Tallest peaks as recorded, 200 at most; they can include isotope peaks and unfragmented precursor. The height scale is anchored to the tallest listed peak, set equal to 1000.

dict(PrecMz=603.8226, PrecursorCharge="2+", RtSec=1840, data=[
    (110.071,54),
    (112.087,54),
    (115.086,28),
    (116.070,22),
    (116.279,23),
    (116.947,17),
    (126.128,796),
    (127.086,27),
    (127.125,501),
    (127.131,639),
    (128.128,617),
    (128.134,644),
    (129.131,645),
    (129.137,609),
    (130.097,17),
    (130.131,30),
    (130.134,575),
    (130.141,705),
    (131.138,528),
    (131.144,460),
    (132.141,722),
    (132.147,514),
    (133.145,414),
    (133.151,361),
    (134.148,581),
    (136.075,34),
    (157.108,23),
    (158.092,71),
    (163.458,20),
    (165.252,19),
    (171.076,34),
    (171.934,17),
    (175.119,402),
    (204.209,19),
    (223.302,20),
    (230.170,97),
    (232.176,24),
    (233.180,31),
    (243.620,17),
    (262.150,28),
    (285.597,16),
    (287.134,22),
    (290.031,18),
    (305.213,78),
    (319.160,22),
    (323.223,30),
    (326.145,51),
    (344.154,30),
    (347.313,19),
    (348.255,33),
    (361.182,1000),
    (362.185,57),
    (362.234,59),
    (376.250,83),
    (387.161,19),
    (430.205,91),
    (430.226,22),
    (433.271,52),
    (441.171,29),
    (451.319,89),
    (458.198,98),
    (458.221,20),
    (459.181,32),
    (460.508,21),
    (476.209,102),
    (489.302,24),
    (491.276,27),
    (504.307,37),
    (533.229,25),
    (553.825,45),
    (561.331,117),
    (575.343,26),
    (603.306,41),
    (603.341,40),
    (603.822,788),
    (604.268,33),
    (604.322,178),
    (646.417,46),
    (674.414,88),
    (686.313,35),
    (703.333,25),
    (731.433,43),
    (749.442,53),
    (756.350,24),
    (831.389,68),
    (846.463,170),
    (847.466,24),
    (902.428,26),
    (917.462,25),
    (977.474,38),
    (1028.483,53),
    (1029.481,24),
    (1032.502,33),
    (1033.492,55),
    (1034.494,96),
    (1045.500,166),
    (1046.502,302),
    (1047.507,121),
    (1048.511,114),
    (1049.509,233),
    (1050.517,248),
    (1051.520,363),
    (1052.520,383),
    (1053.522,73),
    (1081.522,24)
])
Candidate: [+304.2071]-AGAGLGDGER
How sure: 99%
Mods: a TMTpro tag on the N-terminus | Elemental formula: C43[13C]7H84N14[15N]2O18 | Theoretical neutral mass: 1205.6325 Da | Explained intensity: 78% | Backbone bonds with an ion: 8 of 9 | Protein's organism: Homo sapiens | Precursor neutral mass: 1205.631 Da
Peak identities:
361.182	y3
126.128	tag reporter
603.822	precursor++
132.141	tag reporter
130.141	tag reporter
129.131	tag reporter
128.134	tag reporter
127.131	tag reporter
128.128	tag reporter
129.137	tag reporter
134.148	tag reporter
130.134	tag reporter
131.138	tag reporter
132.147	tag reporter
127.125	tag reporter
131.144	tag reporter
133.145	tag reporter
175.119	y1
133.151	tag reporter
604.322	precursor++ M+1
846.463	b7
561.331	b4
476.209	y4
458.198	y4-H2O
674.414	b5
376.250	b1
305.213	whole tag
158.092	y1-NH3
831.389	y9
362.185	y3 M+1
112.087	R-NH3 immonium
433.271	b2
646.417	a5
731.433	b6
504.307	b3
686.313	y7-NH3
348.255	a1
459.181	y4-NH3
130.131	tag reporter
344.154	y3-NH3
703.333	y7
533.229	y5
756.350	y8-H2O
847.466	b7 M+1
157.108	y1-H2O
287.134	y2-NH3

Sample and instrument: The material is from Homo sapiens. enzyme=trypsin. Note that the data were acquired on Orbitrap Exploris 480 with HCD fragmentation.